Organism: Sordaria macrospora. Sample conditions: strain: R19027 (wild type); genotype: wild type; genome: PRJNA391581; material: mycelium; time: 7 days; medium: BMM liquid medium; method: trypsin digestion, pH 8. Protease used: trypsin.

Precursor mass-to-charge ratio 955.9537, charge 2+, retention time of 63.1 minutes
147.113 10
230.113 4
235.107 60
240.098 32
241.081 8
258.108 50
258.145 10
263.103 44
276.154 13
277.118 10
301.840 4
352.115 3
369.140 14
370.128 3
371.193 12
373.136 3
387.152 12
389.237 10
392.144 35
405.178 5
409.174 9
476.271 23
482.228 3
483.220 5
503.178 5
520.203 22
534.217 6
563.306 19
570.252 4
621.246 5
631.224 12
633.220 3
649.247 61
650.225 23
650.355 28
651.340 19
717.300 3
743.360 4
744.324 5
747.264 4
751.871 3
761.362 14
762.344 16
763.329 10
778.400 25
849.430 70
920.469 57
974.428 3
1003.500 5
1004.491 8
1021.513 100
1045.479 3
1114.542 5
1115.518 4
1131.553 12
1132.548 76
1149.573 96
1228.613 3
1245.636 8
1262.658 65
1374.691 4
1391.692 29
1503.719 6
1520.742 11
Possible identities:
1. DFEQEIQTAAQSSSLEK [99%]
Molecular formula: C80H127N21O33
Precursor error: +1.2 ppm
Intensity explained: 84%
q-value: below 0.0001
Precursor neutral mass: 1909.893 Da
Stretches of unproven order: D1-F2, Q11-S12
Assigned peaks: {"y1": 147.113, "internal QT": 230.113, "a2": 235.107, "internal EQ-H2O": 240.098, "internal EQ": 258.108, "y2-H2O": 258.145, "b2": 263.103, "y2": 276.154, "internal FE": 277.118, "internal EQE-H2O": 369.140, "internal QEI": 371.193, "internal EQE": 387.152, "y3": 389.237, "b3": 392.144, "internal FEQ": 405.178, "y4": 476.271, "b4-NH3": 503.178, "b4": 520.203, "internal FEQE": 534.217, "y5": 563.306, "a5": 621.246, "b5": 649.247, "b6-H2O": 744.324, "y14-NH3²⁺": 751.871, "y7-NH3": 761.362, "y7": 778.400, "y8": 849.430, "y9": 920.469, "y10-H2O": 1003.500, "y10-NH3": 1004.491, "y10": 1021.513, "y11-H2O": 1131.553, "y11-NH3": 1132.548, "y11": 1149.573, "y12-NH3": 1245.636, "y12": 1262.658, "y13": 1391.692}